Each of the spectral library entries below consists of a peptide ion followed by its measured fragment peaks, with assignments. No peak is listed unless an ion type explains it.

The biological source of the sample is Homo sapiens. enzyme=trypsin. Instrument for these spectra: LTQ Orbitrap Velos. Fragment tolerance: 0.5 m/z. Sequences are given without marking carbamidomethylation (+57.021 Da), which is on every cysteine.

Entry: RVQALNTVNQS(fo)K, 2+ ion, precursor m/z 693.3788
[239.21, 2] <b2-NH3>
[244.24, 11] <y2-H2O>
[262.24, 8] <y2>
[372.29, 9] <y3-H2O>
[373.27, 18] <y3-NH3>
[384.29, 12] <b3>
[390.29, 8] <y3>
[392.44, 11] <b7^2+>
[427.37, 9] <a4>
[455.38, 12] <b4>
[487.31, 22] <y4-NH3>
[504.28, 31] <y4>
[505.30, 10] <y4 isotope>
[540.42, 21] <a5>
[562.89, 10] <b10^2+>
[568.41, 44] <b5>
[569.42, 13] <b5 isotope>
[603.46, 11] <y5>
[665.44, 16] <b6-NH3>
[704.56, 11] <y6>
[755.56, 13] <a7>
[765.58, 14] <b7-H2O>
[783.54, 41] <b7>
[784.49, 13] <b7 isotope>
[818.50, 13] <y7>
[854.65, 48] <a8>
[865.66, 9] <b8-NH3>
[882.64, 100] <b8>
[883.63, 44] <b8 isotope>
[968.69, 6] <a9>
[979.71, 5] <b9-NH3>
[996.69, 42] <b9>
[997.64, 27] <b9 isotope>
[1002.67, 5] <y9>
[1003.71, 4] <y9 isotope>
[1107.72, 6] <b10-NH3>
[1124.75, 28] <b10>
[1125.77, 19] <b10 isotope>
[1239.82, 6] <b11>
[1240.78, 4] <b11 isotope>
Assignment confidence: probable

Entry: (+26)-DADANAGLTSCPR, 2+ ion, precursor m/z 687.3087
[213.08, 8] <b2>
[272.18, 21] <y2>
[328.21, 34] <b3>
[399.21, 15] <b4>
[432.23, 64] <y3>
[433.19, 13] <y3 isotope>
[513.30, 16] <b5>
[519.22, 41] <y4>
[520.32, 12] <y4 isotope>
[584.28, 76] <b6>
[585.38, 21] <b6 isotope>
[620.33, 100] <y5>
[621.39, 38] <y5 isotope>
[641.30, 40] <b7>
[733.50, 20] <y6>
[734.61, 9] <y6 isotope>
[754.49, 26] <b8>
[755.44, 12] <b8 isotope>
[790.50, 89] <y7>
[791.47, 28] <y7 isotope>
[837.42, 9] <b9-H2O>
[855.53, 16] <b9>
[861.51, 50] <y8>
[862.57, 15] <y8 isotope>
[924.50, 16] <b10-H2O>
[925.51, 11] <b10-H2O isotope>
[942.52, 10] <b10>
[975.47, 25] <y9>
[976.65, 14] <y9 isotope>
[1028.63, 3] <y10-H2O>
[1029.62, 5] <y10-NH3>
[1046.65, 6] <y10>
[1084.58, 11] <b11-H2O>
[1085.71, 7] <b11-H2O isotope>
[1102.59, 8] <b11>
[1103.64, 5] <b11 isotope>
[1144.51, 3] <y11-NH3>
Assignment confidence: probable

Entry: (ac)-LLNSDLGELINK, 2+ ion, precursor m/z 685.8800
[241.26, 12] <a2>
[243.32, 2] <y2-H2O>
[244.26, 3] <y2-NH3>
[251.23, 16] <b2-H2O>
[261.20, 17] <y2>
[269.28, 6] <b2>
[357.34, 3] <y3-NH3>
[374.41, 12] <y3>
[383.42, 12] <b3>
[452.41, 3] <b4-H2O>
[470.38, 5] <b4>
[487.41, 31] <y4>
[488.27, 5] <y4 isotope>
[567.32, 8] <b5-H2O>
[585.44, 21] <b5>
[608.66, 14] <y11^2+>
[616.46, 14] <y5>
[655.55, 5] <y6-H2O>
[698.52, 14] <b6>
[699.70, 5] <b6 isotope>
[755.69, 6] <b7>
[786.58, 41] <y7>
[787.62, 10] <y7 isotope>
[866.62, 4] <b8-H2O>
[867.60, 5] <b8-NH3>
[883.65, 4] <y8-H2O>
[884.61, 18] <b8>
[885.72, 3] <b8 isotope>
[901.70, 24] <y8>
[902.63, 4] <y8 isotope>
[979.72, 4] <b9-H2O>
[988.71, 34] <y9>
[989.72, 8] <y9 isotope>
[997.71, 22] <b9>
[998.67, 6] <b9 isotope>
[1084.69, 11] <y10-H2O>
[1085.74, 18] <y10-NH3>
[1086.79, 5] <y10-NH3 isotope>
[1102.75, 100] <y10>
[1103.74, 30] <y10 isotope>
[1110.71, 16] <b10>
[1111.75, 9] <b10 isotope>
[1215.78, 3] <y11>
Assignment confidence: probable